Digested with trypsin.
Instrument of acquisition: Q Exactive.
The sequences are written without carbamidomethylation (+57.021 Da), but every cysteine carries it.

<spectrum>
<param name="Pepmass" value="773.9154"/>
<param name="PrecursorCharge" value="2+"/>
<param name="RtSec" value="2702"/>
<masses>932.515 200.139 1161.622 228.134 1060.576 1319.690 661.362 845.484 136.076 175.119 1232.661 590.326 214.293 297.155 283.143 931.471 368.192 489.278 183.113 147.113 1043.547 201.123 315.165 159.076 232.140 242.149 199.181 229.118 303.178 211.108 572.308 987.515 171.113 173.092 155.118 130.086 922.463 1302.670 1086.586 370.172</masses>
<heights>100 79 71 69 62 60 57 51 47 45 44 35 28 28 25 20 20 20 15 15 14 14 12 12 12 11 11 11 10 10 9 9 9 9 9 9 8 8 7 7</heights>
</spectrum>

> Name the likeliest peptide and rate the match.
NLSATQSALATSVQR (0.99)

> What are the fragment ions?
- 159.076: internal-SA
- 173.092: internal-AT
- 175.119: y1
- 183.113: internal-LS-H2O
- 200.139: a2
- 201.123: internal-LS
- 211.108: b2-NH3
- 228.134: b2
- 297.155: b3-H2O
- 303.178: y2
- 315.165: b3
- 368.192: b4-H2O
- 489.278: y4
- 590.326: y5
- 661.362: y6
- 845.484: y8
- 932.515: y9
- 1043.547: y10-NH3
- 1060.576: y10
- 1161.622: y11
- 1232.661: y12
- 1302.670: y13-NH3
- 1319.690: y13

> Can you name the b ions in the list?
b2 and b3.

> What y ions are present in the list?
y1, y2, y4, y5, y6, y8, y9, y10, y11, y12 and y13.